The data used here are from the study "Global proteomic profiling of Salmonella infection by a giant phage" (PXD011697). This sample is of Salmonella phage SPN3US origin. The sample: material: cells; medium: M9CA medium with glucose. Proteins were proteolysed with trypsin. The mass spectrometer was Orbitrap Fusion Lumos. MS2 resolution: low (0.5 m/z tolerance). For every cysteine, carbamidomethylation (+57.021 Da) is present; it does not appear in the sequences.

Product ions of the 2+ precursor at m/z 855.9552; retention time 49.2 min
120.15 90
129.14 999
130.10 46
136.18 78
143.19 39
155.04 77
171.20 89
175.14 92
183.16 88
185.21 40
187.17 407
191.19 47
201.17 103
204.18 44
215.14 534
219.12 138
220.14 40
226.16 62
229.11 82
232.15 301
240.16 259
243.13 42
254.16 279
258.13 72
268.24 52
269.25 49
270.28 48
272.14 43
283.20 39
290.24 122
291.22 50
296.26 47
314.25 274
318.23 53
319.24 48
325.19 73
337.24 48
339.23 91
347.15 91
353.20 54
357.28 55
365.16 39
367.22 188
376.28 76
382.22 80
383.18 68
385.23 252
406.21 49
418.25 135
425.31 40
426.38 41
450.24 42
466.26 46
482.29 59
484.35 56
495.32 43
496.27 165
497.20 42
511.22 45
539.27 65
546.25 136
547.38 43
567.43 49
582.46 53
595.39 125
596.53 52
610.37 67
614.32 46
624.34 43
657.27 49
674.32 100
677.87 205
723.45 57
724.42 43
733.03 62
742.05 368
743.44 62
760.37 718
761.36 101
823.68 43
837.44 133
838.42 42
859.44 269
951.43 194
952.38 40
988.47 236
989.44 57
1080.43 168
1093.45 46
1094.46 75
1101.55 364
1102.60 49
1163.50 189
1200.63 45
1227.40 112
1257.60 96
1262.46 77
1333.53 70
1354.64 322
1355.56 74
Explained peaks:
175.14  y_1
201.17  a_2
229.11  b_2
339.23  b_3-H2O
357.28  b_3
376.28  y_3
511.22  b_5
610.37  b_6
677.87  y_13++
723.45  b_7
742.05  y_14++
760.37  y_7
761.36  y_7 13C
859.44  y_8
951.43  b_9
952.38  b_9 13C
988.47  y_9
989.44  y_9 13C
1101.55  y_10
1102.60  y_10 13C
1200.63  y_11
1257.60  y_12
1354.64  y_13
1355.56  y_13 13C
Possible identities:
#1 VEKPGVLEVPSAENSR, probability 99%
Mods: none | Precursor error: +0.6 ppm | Explained intensity: 32% | Bond coverage: 10 of 15 | Observed mass: 1709.896 Da | Stretches of unproven order: V1-E2, P10-E13, N14-S15